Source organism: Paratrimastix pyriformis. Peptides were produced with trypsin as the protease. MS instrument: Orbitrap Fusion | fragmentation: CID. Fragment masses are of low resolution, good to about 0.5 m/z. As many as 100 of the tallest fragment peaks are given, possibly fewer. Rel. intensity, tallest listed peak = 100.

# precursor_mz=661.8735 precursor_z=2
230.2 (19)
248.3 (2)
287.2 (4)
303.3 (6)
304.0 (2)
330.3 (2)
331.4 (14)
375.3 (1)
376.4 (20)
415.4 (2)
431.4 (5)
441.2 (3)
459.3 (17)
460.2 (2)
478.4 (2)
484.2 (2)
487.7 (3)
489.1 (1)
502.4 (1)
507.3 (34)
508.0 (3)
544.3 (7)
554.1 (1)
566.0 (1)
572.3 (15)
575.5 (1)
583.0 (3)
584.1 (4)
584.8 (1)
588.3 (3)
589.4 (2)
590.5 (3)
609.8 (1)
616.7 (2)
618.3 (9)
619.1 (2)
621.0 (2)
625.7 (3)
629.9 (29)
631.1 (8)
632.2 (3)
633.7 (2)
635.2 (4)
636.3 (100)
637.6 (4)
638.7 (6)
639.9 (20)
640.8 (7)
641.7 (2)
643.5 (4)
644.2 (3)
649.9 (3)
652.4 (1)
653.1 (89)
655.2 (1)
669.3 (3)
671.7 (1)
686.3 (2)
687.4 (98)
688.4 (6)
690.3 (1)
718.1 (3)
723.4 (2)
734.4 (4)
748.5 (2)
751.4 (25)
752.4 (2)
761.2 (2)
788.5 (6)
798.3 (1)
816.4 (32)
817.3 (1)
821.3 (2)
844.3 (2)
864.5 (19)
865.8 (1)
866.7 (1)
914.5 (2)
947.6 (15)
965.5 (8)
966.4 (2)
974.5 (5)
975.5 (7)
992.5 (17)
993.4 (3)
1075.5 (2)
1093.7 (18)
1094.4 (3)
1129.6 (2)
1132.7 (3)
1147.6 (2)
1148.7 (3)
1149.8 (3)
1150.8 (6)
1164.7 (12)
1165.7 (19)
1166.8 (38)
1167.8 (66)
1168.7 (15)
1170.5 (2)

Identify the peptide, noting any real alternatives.
(tmt)-TQLDEMK(tmt) (confidence 0.99)

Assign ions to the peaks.
303.3 a1 | 331.4 b1 | 376.4 y1 or y4++ | 431.4 a2 | 441.2 b2-H2O | 459.3 b2 | 460.2 b2 iso1 | 507.3 y2 | 572.3 b3 | 618.3 y3-H2O | 636.3 y3 | 653.1 parent-H2O++ | 669.3 b4-H2O | 687.4 b4 | 688.4 b4 iso1 | 734.4 y4-NH3 | 751.4 y4 | 752.4 y4 iso1 | 788.5 a5 | 816.4 b5 | 817.3 b5 iso1 | 864.5 y5 | 947.6 b6 | 974.5 y6-H2O | 975.5 y6-NH3 | 992.5 y6 | 993.4 y6 iso1

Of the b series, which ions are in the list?
b1, b2, b3, b4, b5 and b6.

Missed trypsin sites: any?
None present.

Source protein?
COP9 signalosome complex subunit 7b (PAPYR_3874, A0ABQ8ULT3), residues 209 to 215.